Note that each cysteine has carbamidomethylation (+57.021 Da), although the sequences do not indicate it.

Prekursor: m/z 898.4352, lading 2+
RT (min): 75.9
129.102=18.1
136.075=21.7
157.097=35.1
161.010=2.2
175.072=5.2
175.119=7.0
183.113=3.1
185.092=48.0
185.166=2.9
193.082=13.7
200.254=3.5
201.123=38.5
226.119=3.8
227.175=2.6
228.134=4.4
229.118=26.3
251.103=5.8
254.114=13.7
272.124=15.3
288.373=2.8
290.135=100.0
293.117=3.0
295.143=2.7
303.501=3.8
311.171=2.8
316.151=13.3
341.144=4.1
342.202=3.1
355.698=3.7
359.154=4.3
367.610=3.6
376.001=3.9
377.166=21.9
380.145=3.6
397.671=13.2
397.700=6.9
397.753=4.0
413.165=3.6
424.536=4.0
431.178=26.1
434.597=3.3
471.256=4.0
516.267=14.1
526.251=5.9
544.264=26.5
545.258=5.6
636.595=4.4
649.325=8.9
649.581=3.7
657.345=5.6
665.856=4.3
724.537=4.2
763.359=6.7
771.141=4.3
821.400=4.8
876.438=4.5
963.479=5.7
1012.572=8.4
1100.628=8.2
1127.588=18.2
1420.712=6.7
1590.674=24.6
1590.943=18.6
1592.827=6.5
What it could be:
1) DLSDLINKLDYESPSS (confidence 99%)
Chemical formula: C77H122N18O31
Calculated monoisotopic mass: 1794.8523 Da
Share of listed intensity explained: 66%
Cleavages seen: 10 of 15
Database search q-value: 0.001
Source protein: Hypotheticial protein (A0A5K4F7B5)
Location: 65-80
Species: Schistosoma mansoni
Peptide ends: one end was not made by the enzyme
Order not shown by the fragments: D1-L2, N7-L9, Y11-E12
Matched peaks: 193.08 y2 +SS, 290.14 y3 +P, 377.17 y4 +S, 229.12 b2 +DL, 316.15 b3 +S, 431.18 b4 +D, 544.26 b5 +L, 657.35 b6 +I, 1012.57 b9 +NKL, 1127.59 b10 +D, 175.07 y2-H2O, 272.12 y3-H2O, 359.15 y4-H2O, 413.17 b4-H2O, 526.25 b5-H2O, 201.12 a2, 516.27 a5, 157.10 internal SP-CO, 185.09 internal SP, 227.18 internal LI, 228.13 internal IN, 342.20 internal DLI, 380.15 internal YES, 471.26 internal NKLD, 136.08 Imm-Y

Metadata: Sample source (organism): Schistosoma mansoni. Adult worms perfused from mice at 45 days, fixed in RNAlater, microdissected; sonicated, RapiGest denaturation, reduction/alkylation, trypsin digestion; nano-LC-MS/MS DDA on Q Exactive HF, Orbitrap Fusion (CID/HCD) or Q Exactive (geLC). Recorded for this sample: material: esophageal fragment; time: adult, 45 days after mouse infection. Proteolytic enzyme: trypsin.